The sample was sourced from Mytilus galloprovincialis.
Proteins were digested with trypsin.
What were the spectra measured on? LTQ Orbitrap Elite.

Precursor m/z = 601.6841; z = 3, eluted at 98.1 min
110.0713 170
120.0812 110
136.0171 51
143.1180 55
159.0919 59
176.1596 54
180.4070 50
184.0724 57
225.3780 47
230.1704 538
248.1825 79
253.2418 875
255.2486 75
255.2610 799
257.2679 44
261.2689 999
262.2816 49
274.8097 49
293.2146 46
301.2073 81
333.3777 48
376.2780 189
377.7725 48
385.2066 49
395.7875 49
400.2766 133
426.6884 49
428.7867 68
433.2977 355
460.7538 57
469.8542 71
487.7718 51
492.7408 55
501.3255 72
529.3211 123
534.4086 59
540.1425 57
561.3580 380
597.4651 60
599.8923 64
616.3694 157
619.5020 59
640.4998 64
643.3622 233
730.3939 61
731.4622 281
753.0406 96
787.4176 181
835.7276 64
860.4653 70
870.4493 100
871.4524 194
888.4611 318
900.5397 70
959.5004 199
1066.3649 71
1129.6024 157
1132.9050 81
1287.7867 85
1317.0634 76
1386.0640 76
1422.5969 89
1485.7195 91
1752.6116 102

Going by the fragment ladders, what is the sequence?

Converting the precursor at m/z 601.6841 (3+) to neutral mass gives 1802.030 Da.

With water plus a proton (19.018) as the starting point, the y ladder from the C-terminus reads:
y1 376.2780: +357.2602 = K(+229.16)
y2 433.2977: +57.0197 = G
y3 561.3580: +128.0603 = Q
y5 731.4622: +170.1042 = a gap (could be A + V, or G + L/I, in either order)
Gap between the last y ion and the whole peptide (MH+): 1071.58 = an unassigned stretch

The b series is read from the N-terminus and starts from a proton (1.007):
b1 301.2073: +300.2000 = A with the terminal +229.16
b2 400.2766: +99.0693 = V
b3 529.3211: +129.0445 = E
b4 643.3622: +114.0411 = N
b5 730.3939: +87.0317 = S
b6 787.4176: +57.0237 = G
b7 888.4611: +101.0435 = T
b8 959.5004: +71.0393 = A
b10 1129.6024: +170.1020 = a gap (could be A + V, or G + L/I, in either order)

Between the cleavages of b 959.5004 and y 731.4622, by the precursor mass: 113.08 = L/I
Between the cleavages of b 1129.6024 and y 731.4622, by the precursor mass: 57.02 = G
Between the cleavages of b 1129.6024 and y 561.3580, by the precursor mass: 113.08 = L/I

[TMT6plex]-AVENSGTAIGIQGK[TMT6plex], calculated mass 1802.030 Da, is the peptide that was matched. The mass differences alone cannot distinguish L from I.

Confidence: confident, 99%
Explained peaks:
y1+ 376.2780
y2+ 433.2977
y3+ 561.3580
y5+ 731.4622
b1+ 301.2073
b2+ 400.2766
b3+ 529.3211
b4+ 643.3622
b5+ 730.3939
b6+ 787.4176
b7+ 888.4611
b8+ 959.5004
b10+ 1129.6024
b7-H2O+ 870.4493
a3+ 501.3255
a7+ 860.4653
tag ion 230.1704